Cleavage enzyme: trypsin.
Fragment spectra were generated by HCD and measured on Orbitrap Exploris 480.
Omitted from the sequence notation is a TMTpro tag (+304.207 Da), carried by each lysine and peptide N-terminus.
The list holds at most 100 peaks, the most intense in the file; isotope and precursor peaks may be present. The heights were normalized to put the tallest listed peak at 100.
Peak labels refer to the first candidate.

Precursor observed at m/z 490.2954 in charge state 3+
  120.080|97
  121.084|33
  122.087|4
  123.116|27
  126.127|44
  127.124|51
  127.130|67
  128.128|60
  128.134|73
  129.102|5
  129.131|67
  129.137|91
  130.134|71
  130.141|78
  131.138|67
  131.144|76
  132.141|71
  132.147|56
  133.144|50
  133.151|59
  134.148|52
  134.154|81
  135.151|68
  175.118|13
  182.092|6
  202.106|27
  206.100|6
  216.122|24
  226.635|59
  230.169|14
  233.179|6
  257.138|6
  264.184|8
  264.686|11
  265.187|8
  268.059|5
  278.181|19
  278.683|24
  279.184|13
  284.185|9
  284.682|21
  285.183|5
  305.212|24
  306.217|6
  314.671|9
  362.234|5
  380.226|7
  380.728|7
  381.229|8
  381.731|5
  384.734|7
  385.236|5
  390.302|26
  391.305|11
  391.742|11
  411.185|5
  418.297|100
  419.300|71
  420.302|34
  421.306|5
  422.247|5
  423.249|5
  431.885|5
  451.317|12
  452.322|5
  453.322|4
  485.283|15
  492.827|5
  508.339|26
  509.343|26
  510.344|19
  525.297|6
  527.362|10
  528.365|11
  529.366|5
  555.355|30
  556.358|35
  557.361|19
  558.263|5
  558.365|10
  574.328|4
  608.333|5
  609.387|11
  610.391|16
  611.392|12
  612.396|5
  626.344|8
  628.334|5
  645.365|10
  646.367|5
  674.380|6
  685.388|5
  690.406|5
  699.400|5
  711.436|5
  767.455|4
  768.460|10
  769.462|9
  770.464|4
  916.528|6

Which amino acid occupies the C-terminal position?
It is lysine (K).

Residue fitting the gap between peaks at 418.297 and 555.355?
Delta = 137.058; match: histidine (H) (residue mass 137.059).

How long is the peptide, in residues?
8 amino acid residues.

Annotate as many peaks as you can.
y1 +K (451.317); y2 +G (508.339); y3 +T (609.387); y5 +GT (767.455); b1 +I (418.297); b2 +H (555.355); b2++ (278.181); b4++ +FG (380.226); a1 (390.302); a2 (527.362); F immonium (120.080); whole tag (305.212); reporter (126.127); reporter (127.124); reporter (127.130); reporter (128.128); reporter (128.134); reporter (129.131); reporter (129.137); reporter (130.134); reporter (130.141); reporter (131.138); reporter (131.144); reporter (132.141); reporter (132.147); reporter (133.144); reporter (133.151); reporter (134.148); reporter (134.154); reporter (135.151); whole tag isotope (306.217); a1 isotope (391.305); y1 isotope (452.322)

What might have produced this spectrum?
IHFGTTGK - near certain, 99%

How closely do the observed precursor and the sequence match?
Expected m/z 490.2971; deviation -3.5 ppm.

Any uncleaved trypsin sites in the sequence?
It has none.